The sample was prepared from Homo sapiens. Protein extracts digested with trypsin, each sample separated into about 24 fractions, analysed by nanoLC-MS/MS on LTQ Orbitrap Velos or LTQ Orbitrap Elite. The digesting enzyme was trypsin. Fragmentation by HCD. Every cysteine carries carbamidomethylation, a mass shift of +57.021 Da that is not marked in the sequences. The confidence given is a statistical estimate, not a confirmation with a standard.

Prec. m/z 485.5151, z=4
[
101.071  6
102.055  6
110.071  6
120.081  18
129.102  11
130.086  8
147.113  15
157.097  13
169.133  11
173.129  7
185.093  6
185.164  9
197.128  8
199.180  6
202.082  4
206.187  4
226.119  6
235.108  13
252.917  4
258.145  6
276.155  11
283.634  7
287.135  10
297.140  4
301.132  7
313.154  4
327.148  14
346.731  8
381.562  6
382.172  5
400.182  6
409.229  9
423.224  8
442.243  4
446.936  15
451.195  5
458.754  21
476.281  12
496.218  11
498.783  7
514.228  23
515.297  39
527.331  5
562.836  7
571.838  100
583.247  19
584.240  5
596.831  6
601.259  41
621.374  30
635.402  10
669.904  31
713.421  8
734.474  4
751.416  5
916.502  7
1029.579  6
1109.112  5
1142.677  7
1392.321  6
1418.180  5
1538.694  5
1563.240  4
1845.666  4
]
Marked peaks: 147.113 y1, 276.155 y2, 423.224 y3, 916.502 y7, 458.754 y7++, 1029.579 y8, 515.297 y8++, 1142.677 y9, 571.838 y9++, 381.562 y9+++, 621.374 y10++, 669.904 y11++, 446.936 y11+++, 713.421 y12++, 185.093 b2, 313.154 b3, 400.182 b4, 514.228 b5, 601.259 b6, 129.102 y1-H2O, 130.086 y1-NH3, 258.145 y2-H2O, 562.836 y9-H2O++, 382.172 b4-H2O, 496.218 b5-H2O, 583.247 b6-H2O, 584.240 b6-NH3, 157.097 a2, 169.133 PV-CO internal, 197.128 PV internal, 202.082 SN internal, 226.119 PQ internal, 101.071 immonium Q, 102.055 immonium E, 110.071 immonium H, 120.081 immonium F
Leading candidate: SPQSNSPVLLSRLHFEK [secure, 98%]
Modified residues: none | Monoisotopic mass: 1938.0323 Da | Precursor error: -0.5 ppm | Bonds covered: 12 of 16 | Organism: Homo sapiens | Observed mass: 1938.031 Da